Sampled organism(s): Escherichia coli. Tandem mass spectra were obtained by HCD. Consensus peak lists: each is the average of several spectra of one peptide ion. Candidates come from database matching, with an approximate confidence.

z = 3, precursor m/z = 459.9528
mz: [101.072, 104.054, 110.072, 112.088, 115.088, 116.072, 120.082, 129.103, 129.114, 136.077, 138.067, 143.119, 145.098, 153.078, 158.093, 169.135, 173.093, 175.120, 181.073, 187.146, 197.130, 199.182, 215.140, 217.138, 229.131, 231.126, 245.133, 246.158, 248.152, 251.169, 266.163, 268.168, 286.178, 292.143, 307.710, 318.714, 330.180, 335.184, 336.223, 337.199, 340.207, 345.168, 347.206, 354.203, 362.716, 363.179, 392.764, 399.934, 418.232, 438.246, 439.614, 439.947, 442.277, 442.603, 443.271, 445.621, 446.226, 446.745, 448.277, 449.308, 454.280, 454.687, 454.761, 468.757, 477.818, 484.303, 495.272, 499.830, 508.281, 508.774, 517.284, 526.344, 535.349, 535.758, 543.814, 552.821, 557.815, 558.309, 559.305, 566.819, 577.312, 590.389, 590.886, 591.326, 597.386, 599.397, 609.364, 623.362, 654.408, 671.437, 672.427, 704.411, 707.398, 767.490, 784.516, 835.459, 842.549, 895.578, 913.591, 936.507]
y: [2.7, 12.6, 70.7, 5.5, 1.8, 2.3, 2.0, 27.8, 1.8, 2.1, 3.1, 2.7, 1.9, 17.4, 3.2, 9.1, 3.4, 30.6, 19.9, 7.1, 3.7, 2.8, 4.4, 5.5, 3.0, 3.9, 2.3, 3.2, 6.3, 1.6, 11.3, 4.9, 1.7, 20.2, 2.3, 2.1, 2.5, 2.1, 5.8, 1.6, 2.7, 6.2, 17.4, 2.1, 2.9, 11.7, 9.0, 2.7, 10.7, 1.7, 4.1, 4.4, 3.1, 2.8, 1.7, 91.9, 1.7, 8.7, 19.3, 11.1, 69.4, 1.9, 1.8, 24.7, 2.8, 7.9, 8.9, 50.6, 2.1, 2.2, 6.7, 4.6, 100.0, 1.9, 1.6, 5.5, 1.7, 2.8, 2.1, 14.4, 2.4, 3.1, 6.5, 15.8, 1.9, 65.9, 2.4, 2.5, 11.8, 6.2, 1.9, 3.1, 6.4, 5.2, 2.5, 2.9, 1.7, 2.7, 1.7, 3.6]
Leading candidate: (carb)-HKATLLGLGLRR, 0.95
Modified residues: carbamylation on the N-terminus
Elemental formula: C60H108N22O15
Cleavages seen: 9 of 11
Protein match: Large ribosomal subunit protein uL30 (rpmD, P0AG51)
Species: Escherichia coli
Order not shown by the fragments: G9-R11
Fragment matches: 535.349 -> y10(2+), 110.072 -> H immonium, 454.280 -> precursor-17(3+), 599.397 -> y11(2+), 499.830 -> y9(2+), 175.120 -> y1, 292.143 -> b2-17, 181.073 -> b1, 153.078 -> a1, 654.408 -> y6-17, 363.179 -> b3-17, 449.308 -> y8(2+), 392.764 -> y7(2+), 484.303 -> y4-17, 187.146 -> TL-28 internal, 590.886 -> y11-17(2+), 671.437 -> y6, 336.223 -> y6(2+), 112.088 -> R-17 immonium, 767.490 -> y7-17, 268.168 -> ATL-18 internal, 526.344 -> y10-18(2+), 215.140 -> TL internal, 197.130 -> TL-18 internal, 173.093 -> AT internal, 158.093 -> y1-17, 590.389 -> y11-18(2+), 399.934 -> y11(3+), 784.516 -> y7, 577.312 -> b5-17, 307.710 -> y5(2+), 145.098 -> AT-28 internal, 597.386 -> y5-17, 129.114 -> R immonium, 286.178 -> ATL internal, 251.169 -> y4(2+)